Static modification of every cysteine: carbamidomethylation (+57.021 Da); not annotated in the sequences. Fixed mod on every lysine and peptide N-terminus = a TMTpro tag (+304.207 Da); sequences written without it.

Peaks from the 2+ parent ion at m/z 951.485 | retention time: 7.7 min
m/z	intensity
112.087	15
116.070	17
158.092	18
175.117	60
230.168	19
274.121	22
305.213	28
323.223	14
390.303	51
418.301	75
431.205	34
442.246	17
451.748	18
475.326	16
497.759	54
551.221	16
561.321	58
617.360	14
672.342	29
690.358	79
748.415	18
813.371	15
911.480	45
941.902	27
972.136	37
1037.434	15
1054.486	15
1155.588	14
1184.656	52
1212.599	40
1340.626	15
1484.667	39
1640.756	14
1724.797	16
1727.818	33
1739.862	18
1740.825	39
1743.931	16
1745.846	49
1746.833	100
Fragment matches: [(175.117, "y1 +R"), (561.321, "y4 +LCI"), (690.358, "y5 +E"), (1340.626, "y11"), (1484.667, "y13 +GS"), (418.301, "b1 +L"), (475.326, "b2 +G"), (748.415, "b5 +SGE"), (911.480, "b6 +Y"), (1212.599, "b9 +TAE"), (1727.818, "b13"), (158.092, "y1-NH3"), (431.205, "y3-NH3"), (672.342, "y5-H2O"), (390.303, "a1"), (274.121, "int LC"), (112.087, "immonium R-NH3"), (305.213, "intact tag")]
Rank 1: LGSGEYTAEELCIR, 0.99
PTMs: only the fixed ones
Formula: C75[13C]7H133N19[15N]2O28S
Calculated monoisotopic mass: 1900.9525 Da
Intensity explained: 53%
Bond coverage: 8 of 13
From protein: Tyrosine-protein kinase JAK1 (JAK1, P23458)
Residues: 50-63
Residues the ladder does not order: G4-E5, T7-E9, L11-I13

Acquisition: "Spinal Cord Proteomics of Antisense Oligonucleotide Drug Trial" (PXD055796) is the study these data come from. Sampled organism(s): Homo sapiens. Proteins were proteolysed with trypsin. Run on Orbitrap Astral, fragmented with HCD.